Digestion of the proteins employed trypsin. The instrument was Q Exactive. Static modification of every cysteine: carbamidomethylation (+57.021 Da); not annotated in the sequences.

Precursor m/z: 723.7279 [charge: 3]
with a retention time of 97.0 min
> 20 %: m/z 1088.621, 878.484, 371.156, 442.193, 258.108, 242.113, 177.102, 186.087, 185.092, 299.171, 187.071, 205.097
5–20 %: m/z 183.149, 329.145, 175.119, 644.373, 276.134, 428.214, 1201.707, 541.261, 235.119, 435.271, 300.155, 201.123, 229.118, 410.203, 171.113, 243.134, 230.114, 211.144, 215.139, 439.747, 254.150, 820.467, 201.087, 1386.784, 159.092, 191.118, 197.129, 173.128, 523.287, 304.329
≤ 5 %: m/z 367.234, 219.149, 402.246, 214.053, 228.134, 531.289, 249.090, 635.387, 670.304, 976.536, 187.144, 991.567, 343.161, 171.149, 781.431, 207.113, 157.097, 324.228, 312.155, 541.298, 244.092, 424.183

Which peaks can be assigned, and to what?
175.119 [y1 +R] | 402.246 [y3 +NL] | 531.289 [y4 +E] | 644.373 [y5 +L] | 781.431 [y6 +H] | 878.484 [y7 +P] | 439.747 [y7^2] | 991.567 [y8 +I] | 1088.621 [y9 +P] | 1201.707 [y10 +L] | 1386.784 [y12 +GQ] | 185.092 [b2 +[Acetyl]-AA] | 242.113 [b3 +G] | 371.156 [b4 +E] | 442.193 [b5 +A] | 541.261 [b6 +V] | 670.304 [b7 +E] | 424.183 [b5-H2O] | 157.097 [a2] | 343.161 [a4] | 171.113 [int AV] | 183.149 [int LP-CO] | 186.087 [int GQ] | 187.071 [int GE] | 201.087 [int EA] | 201.123 [int VE-CO] | 211.144 [int LP] | 215.139 [int EL-CO] | 228.134 [int NL] | 229.118 [int VE] | 235.119 [int PH] | 243.134 [int EL] | 244.092 [int EN] | 258.108 [int AGE] | 299.171 [int LGQ] | 300.155 [int EAV] | 324.228 [int LPI] | 329.145 [int AGEA] | 428.214 [int ELGQ]

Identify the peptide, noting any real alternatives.
[Acetyl]-AAGEAVELGQLPIPHLENLR, secure

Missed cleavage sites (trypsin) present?
No missed cleavages.

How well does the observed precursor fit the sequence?
With a calculated m/z of 723.7269, the error comes to +1.3 ppm.

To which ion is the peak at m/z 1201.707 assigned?
m/z 1201.707 is assigned as y10, that is, the last 10 residues (LPIPHLENLR), charge 1+.